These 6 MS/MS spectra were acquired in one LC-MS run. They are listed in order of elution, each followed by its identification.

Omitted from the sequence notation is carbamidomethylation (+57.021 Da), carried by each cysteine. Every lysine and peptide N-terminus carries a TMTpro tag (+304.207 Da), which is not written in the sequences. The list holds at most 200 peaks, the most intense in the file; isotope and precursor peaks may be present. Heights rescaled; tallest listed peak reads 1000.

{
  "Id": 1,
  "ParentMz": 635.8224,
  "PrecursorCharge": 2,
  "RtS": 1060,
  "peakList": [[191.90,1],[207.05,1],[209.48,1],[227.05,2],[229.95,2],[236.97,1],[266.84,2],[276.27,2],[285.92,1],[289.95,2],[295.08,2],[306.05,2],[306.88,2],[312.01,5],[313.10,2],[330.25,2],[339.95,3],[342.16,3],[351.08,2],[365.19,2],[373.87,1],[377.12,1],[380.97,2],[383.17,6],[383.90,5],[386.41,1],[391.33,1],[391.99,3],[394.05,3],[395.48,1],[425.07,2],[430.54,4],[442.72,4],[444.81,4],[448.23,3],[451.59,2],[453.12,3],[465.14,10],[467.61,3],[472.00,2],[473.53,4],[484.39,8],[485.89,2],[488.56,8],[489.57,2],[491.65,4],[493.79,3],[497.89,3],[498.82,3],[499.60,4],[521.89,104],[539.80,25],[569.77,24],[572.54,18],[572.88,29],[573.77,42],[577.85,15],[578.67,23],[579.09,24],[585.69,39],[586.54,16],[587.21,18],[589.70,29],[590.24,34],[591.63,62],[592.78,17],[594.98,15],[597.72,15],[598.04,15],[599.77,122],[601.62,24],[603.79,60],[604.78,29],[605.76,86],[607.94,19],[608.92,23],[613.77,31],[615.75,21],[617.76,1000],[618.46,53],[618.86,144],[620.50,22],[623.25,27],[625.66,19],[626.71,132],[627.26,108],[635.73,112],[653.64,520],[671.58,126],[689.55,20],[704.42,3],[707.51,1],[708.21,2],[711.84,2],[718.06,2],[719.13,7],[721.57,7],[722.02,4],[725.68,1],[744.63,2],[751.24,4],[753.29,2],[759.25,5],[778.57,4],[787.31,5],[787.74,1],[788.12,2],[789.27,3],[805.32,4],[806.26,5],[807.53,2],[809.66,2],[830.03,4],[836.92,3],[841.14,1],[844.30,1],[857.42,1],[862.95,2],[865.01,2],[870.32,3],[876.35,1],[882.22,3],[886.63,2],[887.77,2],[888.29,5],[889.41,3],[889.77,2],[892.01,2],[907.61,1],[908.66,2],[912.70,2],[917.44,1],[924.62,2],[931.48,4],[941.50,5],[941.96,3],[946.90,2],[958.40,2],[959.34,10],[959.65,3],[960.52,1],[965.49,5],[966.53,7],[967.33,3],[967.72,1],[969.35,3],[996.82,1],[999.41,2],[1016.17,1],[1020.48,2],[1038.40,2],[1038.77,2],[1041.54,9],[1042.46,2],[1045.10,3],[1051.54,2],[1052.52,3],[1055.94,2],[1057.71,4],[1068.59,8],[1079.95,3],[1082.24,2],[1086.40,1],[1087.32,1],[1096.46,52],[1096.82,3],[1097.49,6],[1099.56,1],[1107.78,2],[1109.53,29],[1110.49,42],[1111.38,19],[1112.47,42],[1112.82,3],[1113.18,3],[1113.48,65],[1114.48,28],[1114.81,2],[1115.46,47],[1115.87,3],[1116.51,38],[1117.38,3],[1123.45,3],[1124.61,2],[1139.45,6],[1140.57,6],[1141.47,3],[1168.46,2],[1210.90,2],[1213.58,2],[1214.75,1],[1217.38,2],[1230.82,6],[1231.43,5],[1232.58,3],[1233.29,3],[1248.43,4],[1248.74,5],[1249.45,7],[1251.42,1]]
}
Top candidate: CNAHTAHR (confidence 0.90)
Error: -1.5 ppm | Source protein: Large ribosomal subunit protein bL33 (rpmG, A0A291QE50)
Identified fragments: 626.71 = precursor-18^2; 1096.46 = b7

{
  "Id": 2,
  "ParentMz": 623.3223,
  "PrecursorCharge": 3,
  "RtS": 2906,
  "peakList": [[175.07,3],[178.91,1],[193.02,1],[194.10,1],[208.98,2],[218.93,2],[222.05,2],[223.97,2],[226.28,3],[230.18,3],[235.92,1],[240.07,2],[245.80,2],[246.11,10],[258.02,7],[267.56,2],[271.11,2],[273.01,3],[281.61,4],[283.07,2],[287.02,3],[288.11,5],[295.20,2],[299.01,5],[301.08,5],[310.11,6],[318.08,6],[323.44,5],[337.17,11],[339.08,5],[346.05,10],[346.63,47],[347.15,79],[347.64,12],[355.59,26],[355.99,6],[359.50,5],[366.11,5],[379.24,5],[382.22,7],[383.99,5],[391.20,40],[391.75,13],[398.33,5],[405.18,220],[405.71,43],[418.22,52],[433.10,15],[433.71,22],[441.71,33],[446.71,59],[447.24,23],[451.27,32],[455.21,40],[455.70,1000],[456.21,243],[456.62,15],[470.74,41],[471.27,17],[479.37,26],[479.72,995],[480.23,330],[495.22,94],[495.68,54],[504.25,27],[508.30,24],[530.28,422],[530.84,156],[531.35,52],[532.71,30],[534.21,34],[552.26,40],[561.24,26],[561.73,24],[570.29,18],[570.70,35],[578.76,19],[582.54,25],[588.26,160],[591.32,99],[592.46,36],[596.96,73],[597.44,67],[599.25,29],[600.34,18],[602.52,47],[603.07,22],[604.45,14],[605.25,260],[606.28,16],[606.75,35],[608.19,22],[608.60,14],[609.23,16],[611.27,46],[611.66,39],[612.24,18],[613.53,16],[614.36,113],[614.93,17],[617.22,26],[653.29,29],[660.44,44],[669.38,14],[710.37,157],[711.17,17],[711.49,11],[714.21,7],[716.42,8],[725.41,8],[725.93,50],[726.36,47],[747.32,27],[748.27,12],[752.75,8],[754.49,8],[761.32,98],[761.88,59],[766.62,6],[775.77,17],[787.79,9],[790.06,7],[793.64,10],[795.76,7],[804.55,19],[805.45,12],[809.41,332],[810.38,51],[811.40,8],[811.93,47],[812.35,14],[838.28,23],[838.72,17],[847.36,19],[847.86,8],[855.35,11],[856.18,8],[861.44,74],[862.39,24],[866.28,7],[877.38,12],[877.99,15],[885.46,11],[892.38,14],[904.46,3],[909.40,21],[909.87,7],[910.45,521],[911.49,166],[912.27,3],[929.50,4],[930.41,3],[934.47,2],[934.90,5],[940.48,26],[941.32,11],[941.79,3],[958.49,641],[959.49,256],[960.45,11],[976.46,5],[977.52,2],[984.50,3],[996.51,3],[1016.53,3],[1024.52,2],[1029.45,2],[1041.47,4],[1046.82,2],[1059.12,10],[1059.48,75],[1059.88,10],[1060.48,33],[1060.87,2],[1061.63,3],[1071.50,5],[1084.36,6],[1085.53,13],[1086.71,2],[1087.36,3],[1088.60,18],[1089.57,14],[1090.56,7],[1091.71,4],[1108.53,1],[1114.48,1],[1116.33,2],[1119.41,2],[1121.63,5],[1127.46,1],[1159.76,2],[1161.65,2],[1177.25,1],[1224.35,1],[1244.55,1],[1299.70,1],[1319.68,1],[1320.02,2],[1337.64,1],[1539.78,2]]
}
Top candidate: SCTGVTPGGSEIATAR (confidence 0.99)
Error: +1.1 ppm | Source protein: Secreted protein (KY5_7239c, A0A291QL45)
Identified fragments: 347.15 = y3; 405.18 = b5^2; 418.22 = y4; 455.70 = b6^2; 470.74 = y10-18^2; 479.72 = y10^2; 530.28 = y11^2; 532.71 = b8^2; 534.21 = b2-18; 552.26 = b2; 561.24 = b9^2; 605.25 = b10^2; 653.29 = b3; 710.37 = b4; 725.93 = b12^2; 747.32 = y7; 748.27 = y7 13C; 761.32 = b13^2; 809.41 = b5; 810.38 = b5 13C; 811.93 = b14^2; 861.44 = y9; 862.39 = y9 13C; 910.45 = b6; 911.49 = b6 13C; 940.48 = y10-18; 941.32 = y10-18 13C; 958.49 = y10; 959.49 = y10 13C; 1059.48 = y11

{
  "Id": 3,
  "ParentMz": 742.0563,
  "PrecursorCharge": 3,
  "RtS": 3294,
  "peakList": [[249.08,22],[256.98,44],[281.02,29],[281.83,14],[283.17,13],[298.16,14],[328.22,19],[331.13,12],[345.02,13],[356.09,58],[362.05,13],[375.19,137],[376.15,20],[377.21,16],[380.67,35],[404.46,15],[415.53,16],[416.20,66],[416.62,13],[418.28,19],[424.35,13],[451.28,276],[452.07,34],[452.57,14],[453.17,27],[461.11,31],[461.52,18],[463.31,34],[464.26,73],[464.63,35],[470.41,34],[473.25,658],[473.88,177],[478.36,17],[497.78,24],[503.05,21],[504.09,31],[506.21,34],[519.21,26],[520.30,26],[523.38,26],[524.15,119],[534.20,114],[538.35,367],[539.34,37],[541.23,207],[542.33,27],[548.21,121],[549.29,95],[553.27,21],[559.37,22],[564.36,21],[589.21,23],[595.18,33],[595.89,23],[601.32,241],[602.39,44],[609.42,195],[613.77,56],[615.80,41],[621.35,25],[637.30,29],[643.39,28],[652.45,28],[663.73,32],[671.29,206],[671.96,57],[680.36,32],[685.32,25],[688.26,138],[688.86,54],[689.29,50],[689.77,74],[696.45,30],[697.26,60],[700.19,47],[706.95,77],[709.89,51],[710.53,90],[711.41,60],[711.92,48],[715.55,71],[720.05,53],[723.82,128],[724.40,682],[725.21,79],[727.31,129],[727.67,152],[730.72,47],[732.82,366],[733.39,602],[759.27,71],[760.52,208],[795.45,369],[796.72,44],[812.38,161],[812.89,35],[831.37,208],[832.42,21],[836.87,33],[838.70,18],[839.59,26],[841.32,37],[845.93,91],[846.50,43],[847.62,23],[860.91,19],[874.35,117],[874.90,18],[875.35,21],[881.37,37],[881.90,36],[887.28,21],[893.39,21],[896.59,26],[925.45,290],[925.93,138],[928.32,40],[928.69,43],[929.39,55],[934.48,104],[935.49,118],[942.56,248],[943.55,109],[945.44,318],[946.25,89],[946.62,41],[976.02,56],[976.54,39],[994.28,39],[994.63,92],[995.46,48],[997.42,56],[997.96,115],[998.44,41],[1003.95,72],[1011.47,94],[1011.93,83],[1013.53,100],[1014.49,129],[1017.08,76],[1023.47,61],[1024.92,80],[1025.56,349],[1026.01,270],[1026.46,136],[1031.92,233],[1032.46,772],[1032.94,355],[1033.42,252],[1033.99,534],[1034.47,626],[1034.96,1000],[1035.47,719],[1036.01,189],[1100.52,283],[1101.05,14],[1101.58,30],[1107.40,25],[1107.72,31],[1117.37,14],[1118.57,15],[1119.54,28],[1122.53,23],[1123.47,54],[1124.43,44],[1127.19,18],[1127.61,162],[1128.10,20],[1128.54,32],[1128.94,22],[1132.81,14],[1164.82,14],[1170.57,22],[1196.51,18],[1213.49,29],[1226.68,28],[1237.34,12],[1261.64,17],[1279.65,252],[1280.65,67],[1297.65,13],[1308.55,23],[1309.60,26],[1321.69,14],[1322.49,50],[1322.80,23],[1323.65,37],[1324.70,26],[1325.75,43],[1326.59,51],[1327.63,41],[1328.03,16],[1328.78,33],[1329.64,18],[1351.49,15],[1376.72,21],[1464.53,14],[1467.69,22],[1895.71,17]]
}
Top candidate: GTAPEAYIGDSTRPETVR (confidence 0.99)
Error: +0.7 ppm | Source protein: CobN component of cobalt chelatase involved in B12 biosynthesis (KY5_6081c, A0A291QHA5)
Identified fragments: 375.19 = y3; 376.15 = y3 13C; 463.31 = b2; 473.25 = y8^2; 534.20 = b3; 559.37 = y10^2; 601.32 = y5; 602.39 = y5 13C; 723.82 = y13-18^2; 732.82 = y13^2; 760.52 = b5; 812.38 = b13^2; 831.37 = b6; 832.42 = b6 13C; 845.93 = y15^2; 925.45 = b15^2; 945.44 = y8; 946.25 = y8 13C; 976.02 = b16^2; 994.63 = b7; 995.46 = b7 13C; 1025.56 = b17^2; 1100.52 = y10-17; 1107.72 = b8; 1279.65 = b10; 1280.65 = b10 13C; 1467.69 = b12

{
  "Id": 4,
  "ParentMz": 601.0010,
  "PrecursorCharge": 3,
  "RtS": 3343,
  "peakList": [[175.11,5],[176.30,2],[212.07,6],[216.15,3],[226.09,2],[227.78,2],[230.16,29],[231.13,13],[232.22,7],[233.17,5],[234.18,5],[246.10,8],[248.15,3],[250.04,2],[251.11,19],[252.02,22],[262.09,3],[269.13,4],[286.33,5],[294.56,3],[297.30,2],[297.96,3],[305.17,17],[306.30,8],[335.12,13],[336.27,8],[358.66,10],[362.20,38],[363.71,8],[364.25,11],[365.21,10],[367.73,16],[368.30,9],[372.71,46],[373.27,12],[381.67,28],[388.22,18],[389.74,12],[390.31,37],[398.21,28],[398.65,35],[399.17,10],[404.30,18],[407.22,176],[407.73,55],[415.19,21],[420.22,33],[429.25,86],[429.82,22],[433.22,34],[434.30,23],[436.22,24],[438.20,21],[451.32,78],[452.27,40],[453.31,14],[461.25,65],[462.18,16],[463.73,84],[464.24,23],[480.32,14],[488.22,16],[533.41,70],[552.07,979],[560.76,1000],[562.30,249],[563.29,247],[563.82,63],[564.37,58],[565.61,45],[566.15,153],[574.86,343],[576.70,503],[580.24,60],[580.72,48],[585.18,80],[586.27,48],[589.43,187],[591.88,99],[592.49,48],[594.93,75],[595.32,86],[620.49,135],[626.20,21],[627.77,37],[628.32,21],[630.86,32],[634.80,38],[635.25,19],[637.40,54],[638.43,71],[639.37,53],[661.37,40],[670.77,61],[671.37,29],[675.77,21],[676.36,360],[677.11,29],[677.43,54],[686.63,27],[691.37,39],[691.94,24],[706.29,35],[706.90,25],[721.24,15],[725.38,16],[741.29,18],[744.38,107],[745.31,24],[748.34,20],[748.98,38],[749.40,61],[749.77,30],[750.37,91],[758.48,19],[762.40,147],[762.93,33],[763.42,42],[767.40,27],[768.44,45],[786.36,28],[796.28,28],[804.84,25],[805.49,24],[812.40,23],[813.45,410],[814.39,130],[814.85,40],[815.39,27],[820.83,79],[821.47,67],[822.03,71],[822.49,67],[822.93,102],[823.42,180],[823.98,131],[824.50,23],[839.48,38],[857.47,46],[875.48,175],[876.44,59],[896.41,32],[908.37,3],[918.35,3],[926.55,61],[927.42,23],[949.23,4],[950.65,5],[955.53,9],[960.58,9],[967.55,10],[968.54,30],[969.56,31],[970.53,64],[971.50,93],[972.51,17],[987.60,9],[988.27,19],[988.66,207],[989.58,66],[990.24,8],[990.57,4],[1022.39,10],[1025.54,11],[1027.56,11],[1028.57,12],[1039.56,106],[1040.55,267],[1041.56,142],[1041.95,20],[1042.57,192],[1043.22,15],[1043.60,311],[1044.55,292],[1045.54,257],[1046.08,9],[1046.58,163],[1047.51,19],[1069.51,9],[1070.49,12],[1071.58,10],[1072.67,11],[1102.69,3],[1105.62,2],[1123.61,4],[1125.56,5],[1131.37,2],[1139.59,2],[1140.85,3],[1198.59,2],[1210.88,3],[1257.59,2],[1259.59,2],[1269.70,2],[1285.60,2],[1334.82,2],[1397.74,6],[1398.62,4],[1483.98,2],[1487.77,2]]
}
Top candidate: VEAGTLLHNTASQR (confidence 0.99)
Error: -0.2 ppm | Source protein: Ribosomal-protein-S5p-alanine acetyltransferase (KY5_7300, A0A291QL81)
Identified fragments: 390.31 = y3; 407.22 = y7^2; 461.25 = y4; 462.18 = y4 13C; 463.73 = y8^2; 533.41 = b2; 562.30 = y5; 595.32 = precursor-18^3; 620.49 = b9^2; 634.80 = y12^2; 661.37 = b4; 676.36 = y6; 744.38 = b5-18; 745.31 = b5-18 13C; 750.37 = b12^2; 762.40 = b5; 813.45 = y7; 814.39 = y7 13C; 857.47 = b6-18; 875.48 = b6; 876.44 = b6 13C; 926.55 = y8; 927.42 = y8 13C; 988.66 = b7; 989.58 = b7 13C; 1039.56 = y9

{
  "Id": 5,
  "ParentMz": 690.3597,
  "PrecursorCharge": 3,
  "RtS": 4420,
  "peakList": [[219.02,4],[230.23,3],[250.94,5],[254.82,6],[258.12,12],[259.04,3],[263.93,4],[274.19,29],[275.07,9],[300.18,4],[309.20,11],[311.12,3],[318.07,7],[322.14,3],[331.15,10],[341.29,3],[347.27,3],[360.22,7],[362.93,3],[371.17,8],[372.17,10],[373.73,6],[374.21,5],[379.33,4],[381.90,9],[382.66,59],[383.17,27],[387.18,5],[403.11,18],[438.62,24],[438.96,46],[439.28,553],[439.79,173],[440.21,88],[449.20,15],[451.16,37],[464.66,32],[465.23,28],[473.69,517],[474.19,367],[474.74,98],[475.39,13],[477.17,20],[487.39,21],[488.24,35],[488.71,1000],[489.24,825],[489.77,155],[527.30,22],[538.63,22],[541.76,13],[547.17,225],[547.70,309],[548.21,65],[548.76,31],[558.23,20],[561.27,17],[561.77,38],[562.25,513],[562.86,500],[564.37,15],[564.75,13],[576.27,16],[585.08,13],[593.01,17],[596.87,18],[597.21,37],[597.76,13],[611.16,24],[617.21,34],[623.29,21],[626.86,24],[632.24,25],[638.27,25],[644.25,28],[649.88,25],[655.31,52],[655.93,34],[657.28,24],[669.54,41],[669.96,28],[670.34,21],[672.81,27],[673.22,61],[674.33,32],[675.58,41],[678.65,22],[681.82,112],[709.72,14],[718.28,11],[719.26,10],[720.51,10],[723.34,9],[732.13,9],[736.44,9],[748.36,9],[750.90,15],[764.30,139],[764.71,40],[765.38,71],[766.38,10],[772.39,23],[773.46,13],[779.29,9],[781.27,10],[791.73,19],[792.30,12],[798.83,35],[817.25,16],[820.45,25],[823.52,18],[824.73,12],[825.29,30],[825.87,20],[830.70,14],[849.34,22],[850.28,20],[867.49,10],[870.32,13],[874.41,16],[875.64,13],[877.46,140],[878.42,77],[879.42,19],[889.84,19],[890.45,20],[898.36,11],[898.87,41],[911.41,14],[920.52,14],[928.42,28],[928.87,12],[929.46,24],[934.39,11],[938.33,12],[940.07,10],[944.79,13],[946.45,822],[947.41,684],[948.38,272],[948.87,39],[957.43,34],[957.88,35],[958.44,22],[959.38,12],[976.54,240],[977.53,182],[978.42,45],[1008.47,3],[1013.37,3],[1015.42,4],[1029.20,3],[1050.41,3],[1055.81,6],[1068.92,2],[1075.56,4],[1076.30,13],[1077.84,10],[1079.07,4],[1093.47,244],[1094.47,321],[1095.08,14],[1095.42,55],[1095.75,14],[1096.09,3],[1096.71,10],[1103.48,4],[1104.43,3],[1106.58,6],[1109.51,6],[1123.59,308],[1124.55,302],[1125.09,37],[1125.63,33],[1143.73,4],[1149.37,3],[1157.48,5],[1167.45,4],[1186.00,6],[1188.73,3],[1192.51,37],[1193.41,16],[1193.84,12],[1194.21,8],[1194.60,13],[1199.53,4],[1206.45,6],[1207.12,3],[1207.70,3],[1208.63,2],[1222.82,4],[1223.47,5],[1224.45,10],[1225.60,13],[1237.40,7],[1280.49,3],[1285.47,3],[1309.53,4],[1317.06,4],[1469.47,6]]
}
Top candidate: SATAELVFPCGGTAEVR (confidence 0.99)
Error: -0.5 ppm | Source protein: Oxidoreductase, N-terminal:Oxidoreductase, C-terminal (KY5_0713, A0A291Q1X2)
Identified fragments: 274.19 = y2; 439.28 = b6^2; 473.69 = y9^2; 474.19 = y4; 488.71 = b7^2; 547.70 = y10^2; 558.23 = y5-17; 562.25 = b8^2; 632.24 = y6; 681.82 = b10-18^2; 764.30 = b5; 849.34 = y8; 877.46 = b6; 878.42 = b6 13C; 928.42 = y9-18; 946.45 = y9; 976.54 = b7; 977.53 = b7 13C; 1093.47 = y10; 1123.59 = b8; 1192.51 = y11; 1193.41 = y11 13C

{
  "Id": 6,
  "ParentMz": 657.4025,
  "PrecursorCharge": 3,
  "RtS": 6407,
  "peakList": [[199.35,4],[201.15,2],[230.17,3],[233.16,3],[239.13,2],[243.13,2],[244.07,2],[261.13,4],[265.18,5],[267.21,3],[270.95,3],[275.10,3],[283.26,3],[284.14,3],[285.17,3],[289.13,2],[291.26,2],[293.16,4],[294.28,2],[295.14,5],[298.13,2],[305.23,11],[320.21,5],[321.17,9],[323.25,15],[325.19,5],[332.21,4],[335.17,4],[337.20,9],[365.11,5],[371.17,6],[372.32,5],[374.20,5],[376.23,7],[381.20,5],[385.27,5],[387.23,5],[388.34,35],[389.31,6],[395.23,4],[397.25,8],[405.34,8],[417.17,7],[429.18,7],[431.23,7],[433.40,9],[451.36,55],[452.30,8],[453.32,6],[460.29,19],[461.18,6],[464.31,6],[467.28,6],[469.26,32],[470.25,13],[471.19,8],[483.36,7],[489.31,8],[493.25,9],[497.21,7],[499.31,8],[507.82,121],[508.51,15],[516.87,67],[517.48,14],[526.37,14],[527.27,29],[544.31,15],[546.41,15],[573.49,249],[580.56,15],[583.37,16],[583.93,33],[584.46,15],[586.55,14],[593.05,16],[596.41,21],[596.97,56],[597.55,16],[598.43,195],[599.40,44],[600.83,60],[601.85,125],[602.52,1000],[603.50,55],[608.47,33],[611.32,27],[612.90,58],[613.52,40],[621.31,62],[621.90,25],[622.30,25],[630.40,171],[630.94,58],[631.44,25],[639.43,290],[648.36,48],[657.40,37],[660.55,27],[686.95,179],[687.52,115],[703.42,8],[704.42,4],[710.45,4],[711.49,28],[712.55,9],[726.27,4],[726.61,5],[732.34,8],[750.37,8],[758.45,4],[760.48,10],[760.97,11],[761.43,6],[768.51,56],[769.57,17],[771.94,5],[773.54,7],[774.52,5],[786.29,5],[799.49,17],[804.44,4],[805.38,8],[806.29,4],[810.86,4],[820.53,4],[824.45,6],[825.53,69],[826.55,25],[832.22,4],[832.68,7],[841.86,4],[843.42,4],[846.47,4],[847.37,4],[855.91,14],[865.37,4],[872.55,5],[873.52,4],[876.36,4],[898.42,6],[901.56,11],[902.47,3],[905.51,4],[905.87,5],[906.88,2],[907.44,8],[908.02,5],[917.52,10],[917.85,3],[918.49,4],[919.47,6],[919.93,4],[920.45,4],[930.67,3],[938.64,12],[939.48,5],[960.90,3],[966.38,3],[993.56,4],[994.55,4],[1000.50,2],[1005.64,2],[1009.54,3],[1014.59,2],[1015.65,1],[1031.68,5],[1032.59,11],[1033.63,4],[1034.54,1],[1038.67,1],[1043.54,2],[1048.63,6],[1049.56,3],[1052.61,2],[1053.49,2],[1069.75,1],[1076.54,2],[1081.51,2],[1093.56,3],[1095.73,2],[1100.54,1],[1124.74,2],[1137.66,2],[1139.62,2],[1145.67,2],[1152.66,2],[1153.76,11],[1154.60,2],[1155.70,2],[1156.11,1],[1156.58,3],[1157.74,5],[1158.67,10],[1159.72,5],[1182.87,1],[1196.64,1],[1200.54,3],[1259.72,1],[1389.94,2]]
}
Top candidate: AGGASLASLLGGIKF (confidence 0.90)
Error: -0.0 ppm
Identified fragments: 451.36 = b8-18^2; 507.82 = b9-18^2; 516.87 = b9^2; 573.49 = b10^2; 596.41 = y9-18^2; 598.43 = y2; 599.40 = y2 13C; 601.85 = b11^2; 621.31 = b12-18^2; 630.40 = b12^2 or b5-18; 648.36 = b5; 686.95 = b13^2; 711.49 = y3; 712.55 = y3 13C; 768.51 = y4; 769.57 = y4 13C; 825.53 = y5; 826.55 = y5 13C

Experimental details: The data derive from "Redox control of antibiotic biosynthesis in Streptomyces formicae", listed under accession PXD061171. The biological source of the sample is Streptomyces formicae. The protease used was trypsin. Which instrument and fragmentation? Orbitrap Eclipse and CID. Fragment tolerance: 0.5 m/z.